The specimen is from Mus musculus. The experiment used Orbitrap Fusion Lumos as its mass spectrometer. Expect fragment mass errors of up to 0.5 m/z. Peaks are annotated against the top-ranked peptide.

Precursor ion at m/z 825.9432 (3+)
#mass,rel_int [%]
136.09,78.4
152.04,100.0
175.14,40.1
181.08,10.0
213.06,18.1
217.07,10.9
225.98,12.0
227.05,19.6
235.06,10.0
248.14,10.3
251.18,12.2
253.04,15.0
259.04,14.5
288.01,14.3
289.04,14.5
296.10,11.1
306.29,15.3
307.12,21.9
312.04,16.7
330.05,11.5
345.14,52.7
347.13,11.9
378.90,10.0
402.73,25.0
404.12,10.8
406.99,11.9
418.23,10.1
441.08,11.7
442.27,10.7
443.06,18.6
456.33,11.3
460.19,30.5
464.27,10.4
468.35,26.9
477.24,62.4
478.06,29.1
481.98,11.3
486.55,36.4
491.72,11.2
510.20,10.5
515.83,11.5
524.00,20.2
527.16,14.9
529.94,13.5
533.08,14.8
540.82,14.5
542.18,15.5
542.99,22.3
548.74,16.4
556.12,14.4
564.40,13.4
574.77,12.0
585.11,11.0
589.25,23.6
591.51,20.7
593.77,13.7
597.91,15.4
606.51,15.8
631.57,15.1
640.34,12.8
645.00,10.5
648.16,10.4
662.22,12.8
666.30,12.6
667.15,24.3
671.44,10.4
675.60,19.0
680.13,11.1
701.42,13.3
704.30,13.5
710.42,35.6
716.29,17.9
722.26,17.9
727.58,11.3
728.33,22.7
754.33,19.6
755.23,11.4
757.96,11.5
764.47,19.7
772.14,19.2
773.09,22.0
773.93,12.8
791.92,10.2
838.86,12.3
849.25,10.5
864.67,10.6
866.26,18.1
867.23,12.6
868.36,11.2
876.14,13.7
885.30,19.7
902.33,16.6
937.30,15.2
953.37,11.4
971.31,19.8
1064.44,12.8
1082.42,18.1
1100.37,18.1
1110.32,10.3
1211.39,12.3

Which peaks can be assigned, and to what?
y1 175.14
y3 345.14
y4 460.19
y5 589.25
y6 704.30
b7 772.14
b8 885.30
y8-H3PO4 902.33
b2-H2O 227.05
b6-H2O 667.15
b10-H3PO4 1082.42
b11-H3PO4 1211.39
a2 217.07
a5 or b10-H3PO4++ 542.18

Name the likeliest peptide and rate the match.
* EDSTHDSLS[Phospho]QES[Phospho]ES[Phospho]DEDGIR, probability 0.95

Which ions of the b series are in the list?
b7 and b8.